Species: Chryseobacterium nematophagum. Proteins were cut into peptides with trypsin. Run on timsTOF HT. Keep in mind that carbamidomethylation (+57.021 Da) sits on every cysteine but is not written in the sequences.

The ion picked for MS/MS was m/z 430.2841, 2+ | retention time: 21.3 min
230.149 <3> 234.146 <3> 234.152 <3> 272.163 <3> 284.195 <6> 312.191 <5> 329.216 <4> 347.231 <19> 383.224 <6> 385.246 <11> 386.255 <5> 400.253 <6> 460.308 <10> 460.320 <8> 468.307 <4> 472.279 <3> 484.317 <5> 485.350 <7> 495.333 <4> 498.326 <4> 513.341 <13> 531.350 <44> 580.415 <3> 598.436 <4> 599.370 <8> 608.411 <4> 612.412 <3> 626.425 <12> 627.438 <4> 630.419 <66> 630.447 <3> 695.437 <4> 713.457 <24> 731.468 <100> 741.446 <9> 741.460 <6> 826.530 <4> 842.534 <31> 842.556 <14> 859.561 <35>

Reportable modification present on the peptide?
Modifications to report: none.

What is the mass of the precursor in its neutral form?
858.554 Da, found by subtracting 1.00728 from the m/z and multiplying the difference by 2.

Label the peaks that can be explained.
234.15 is y2 +SK | 347.23 is y3 +L | 460.31 is y4 +I | 531.35 is y5 +A | 630.42 is y6 +V | 731.47 is y7 +T | 230.15 is b2 +KT | 329.22 is b3 +V | 400.25 is b4 +A | 513.34 is b5 +I | 626.43 is b6 +L | 713.46 is b7 +S | 612.41 is y6-H2O | 312.19 is b3-NH3 | 383.22 is b4-NH3 | 495.33 is b5-H2O | 608.41 is b6-H2O | 695.44 is b7-H2O | 859.56 is parent | 272.16 is internal TVA | 284.20 is internal VAI | 385.25 is internal TVAI

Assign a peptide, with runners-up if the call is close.
1. KTVAILSK (confident, 99%)

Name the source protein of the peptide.
Aerolysin family beta-barrel pore-forming toxin (D1631_08890, A0A3M7TEM3), residues 252 to 259 (shared; other genes: 1).

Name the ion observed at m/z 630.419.
The m/z 630.419 peak is y6, meaning the last 6 residues (VAILSK), charge 1+.

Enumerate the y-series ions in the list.
y2, y3, y4, y5, y6 and y7.